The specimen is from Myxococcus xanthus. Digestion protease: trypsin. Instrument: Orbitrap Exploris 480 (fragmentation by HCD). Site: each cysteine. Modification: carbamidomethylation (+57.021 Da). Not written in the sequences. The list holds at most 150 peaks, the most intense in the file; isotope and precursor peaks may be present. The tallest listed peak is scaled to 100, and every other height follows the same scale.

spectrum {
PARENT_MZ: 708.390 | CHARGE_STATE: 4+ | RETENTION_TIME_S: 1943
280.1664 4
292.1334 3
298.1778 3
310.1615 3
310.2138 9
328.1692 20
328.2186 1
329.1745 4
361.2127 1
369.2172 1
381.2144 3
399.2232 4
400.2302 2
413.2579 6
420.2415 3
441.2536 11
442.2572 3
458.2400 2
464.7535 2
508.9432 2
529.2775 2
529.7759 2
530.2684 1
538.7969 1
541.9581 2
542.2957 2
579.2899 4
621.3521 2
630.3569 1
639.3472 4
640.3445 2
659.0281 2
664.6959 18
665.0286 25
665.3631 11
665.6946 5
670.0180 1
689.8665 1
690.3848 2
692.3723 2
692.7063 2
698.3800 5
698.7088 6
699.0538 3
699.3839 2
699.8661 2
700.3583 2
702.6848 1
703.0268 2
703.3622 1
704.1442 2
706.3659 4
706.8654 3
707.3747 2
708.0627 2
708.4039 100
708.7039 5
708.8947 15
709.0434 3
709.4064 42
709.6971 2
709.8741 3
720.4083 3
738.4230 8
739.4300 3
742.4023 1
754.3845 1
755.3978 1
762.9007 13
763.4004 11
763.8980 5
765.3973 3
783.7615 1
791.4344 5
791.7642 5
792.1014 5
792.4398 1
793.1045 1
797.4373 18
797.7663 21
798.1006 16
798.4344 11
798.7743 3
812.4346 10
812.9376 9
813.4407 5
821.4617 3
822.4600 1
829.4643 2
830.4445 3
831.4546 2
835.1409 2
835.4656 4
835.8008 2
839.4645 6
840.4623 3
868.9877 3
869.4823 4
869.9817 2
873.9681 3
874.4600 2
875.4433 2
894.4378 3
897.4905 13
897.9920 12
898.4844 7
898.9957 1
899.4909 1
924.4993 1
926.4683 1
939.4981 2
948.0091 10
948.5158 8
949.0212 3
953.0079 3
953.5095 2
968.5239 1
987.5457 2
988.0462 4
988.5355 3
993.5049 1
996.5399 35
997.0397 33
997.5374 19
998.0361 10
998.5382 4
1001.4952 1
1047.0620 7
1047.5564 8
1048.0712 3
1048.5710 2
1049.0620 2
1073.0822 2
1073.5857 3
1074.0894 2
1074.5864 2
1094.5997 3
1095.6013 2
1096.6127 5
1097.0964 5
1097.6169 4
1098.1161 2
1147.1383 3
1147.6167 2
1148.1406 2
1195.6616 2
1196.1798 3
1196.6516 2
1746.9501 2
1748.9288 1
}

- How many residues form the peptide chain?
  24 amino acid residues.

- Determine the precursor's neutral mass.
  2829.531 Da, i.e. (m/z − 1.00728) × 4.

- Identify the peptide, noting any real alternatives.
  MPVIPTVTPTGLVLK[+226.0776]EGERKPDAR (prob. 0.90)

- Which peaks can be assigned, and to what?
  996.5399: y16²⁺ | 997.0397: y16²⁺+i | 665.0286: y16³⁺+i | 797.7663: y20³⁺+i | 328.1692: b3 | 997.5374: y16²⁺+2i | 664.6959: y16³⁺ | 797.4373: y20³⁺ | 798.1006: y20³⁺+2i | 762.9007: y11²⁺ | 897.4905: y14²⁺ | 897.9920: y14²⁺+i | 665.3631: y16³⁺+2i | 441.2536: b4 | 798.4344: y20³⁺+3i | 763.4004: y11²⁺+i | 812.4346: y12²⁺ | 948.0091: y15²⁺ | 998.0361: y16²⁺+3i | 812.9376: y12²⁺+i | 310.2138: int PVI | 738.4230: b7 | 1047.5564: y17²⁺+i | 948.5158: y15²⁺+i | 1047.0620: y17²⁺ | 413.2579: a4 | 839.4645: b8 | 698.7088: y17³⁺+i | 813.4407: y12²⁺+2i | 1096.6127: y18²⁺ | 698.3800: y17³⁺ | 763.8980: y11²⁺+2i | 665.6946: y16³⁺+3i | 869.4823: y13²⁺+i | 639.3472: b6 | 399.2232: int PTVT | 280.1664: int PTV-H2O | 988.0462: y16-NH3²⁺ | 706.3659: y10²⁺ | 329.1745: b3+i | 739.4300: b7+i | 1094.5997: b11 | 840.4623: b8+i | 442.2572: b4+i | 706.8654: y10²⁺+i | 949.0212: y15²⁺+2i | 310.1615: b3-H2O | 821.4617: b8-H2O | 298.1778: int PTV | 868.9877: y13²⁺ | 1147.1383: y19²⁺ | 720.4083: b7-H2O | 508.9432: y11³⁺ | 987.5457: y16-H2O²⁺ | 621.3521: b6-H2O | 704.1442: parent-NH3⁴⁺ | 640.3445: b6+i | 1195.6616: y20²⁺ | 835.1409: y21³⁺ | 529.2775: y9²⁺ | 869.9817: y13²⁺+2i | 541.9581: y12³⁺ | 542.2957: y12³⁺+i | 1095.6013: b11+i | 464.7535: y8²⁺ | 529.7759: y9²⁺+i | 400.2302: int PTVT+i | 458.2400: y4 | 939.4981: y15-NH3²⁺ | 822.4600: b8-H2O+i | 369.2172: int PTGL | 754.3845: y11-NH3²⁺

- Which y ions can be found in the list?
  y4, y8, y9, y10, y11, y12, y13, y14, y15, y16, y17, y18, y19, y20 and y21.